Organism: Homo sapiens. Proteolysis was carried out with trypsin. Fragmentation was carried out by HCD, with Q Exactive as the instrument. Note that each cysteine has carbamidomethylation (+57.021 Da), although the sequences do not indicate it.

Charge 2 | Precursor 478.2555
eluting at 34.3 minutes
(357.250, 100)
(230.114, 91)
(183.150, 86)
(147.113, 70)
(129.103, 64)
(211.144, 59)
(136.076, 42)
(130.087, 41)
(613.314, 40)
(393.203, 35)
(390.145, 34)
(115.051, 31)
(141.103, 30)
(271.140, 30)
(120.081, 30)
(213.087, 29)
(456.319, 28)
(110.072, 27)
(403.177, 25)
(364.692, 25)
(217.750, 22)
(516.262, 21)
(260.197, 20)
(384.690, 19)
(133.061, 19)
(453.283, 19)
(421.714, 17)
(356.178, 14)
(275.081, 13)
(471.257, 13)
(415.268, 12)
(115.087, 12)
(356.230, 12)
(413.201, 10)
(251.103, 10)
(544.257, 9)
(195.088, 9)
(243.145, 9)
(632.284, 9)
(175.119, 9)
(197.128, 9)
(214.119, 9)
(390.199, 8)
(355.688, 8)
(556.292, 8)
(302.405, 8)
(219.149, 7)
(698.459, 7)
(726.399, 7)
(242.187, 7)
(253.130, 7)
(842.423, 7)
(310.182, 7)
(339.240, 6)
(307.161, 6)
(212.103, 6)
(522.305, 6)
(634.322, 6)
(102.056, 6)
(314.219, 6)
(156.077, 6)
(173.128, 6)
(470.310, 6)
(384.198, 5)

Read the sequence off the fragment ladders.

For the precursor at m/z 478.2555 in charge state 2+, the neutral mass is 954.496 Da.

Start at 19.018 (water plus a proton) and follow the y series from the C-terminus:
y1 133.061: +114.043 = N
y2 230.114: +97.053 = P
y3 390.145: +160.031 = C(+57.02)
y? 632.284: +242.139 = a gap that could be E + L/I, or K + N
y? 842.423: +210.139 = a gap that could be L/I + P
Difference between MH+ and the last y ion: 113.08 = L/I

From a start of one proton (1.007), the b ions read from the N-terminal end:
b2 211.144: +210.137 = a gap that could be L/I + P
b? 726.399: +515.255 = residues left unassigned
Last b ion to MH+ minus water: 211.09 = a gap that could be N + P

Between the cleavages of b 211.144 and y 842.423, by the precursor mass: 97.06 = P
Between the cleavages of b 211.144 and y 632.284, by the precursor mass: 113.08 = L/I

So far the sequence reads LPL(242.139 Da)CPN, with masses in place of the unread parts. Leu and Ile weigh the same, so both are written L.

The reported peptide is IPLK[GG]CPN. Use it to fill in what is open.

K[GG] accounts for the 242.139 gap (calc. 242.138).
Whole peptide: calculated 954.496 Da, measured 954.496.

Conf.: 99%
Ions assigned:
ion	m/z
y1	133.061
y2	230.114
y3	390.145
y4	632.284
y6	842.423
y6++	421.714
b2	211.144
b5	726.399
y1-H2O	115.051
y2-H2O	212.103
y2-NH3	213.087
y6-NH3++	413.201
a2	183.150
internal PLK[GG]	453.283
internal LK[GG]C	516.262
internal PLK[GG]C	613.314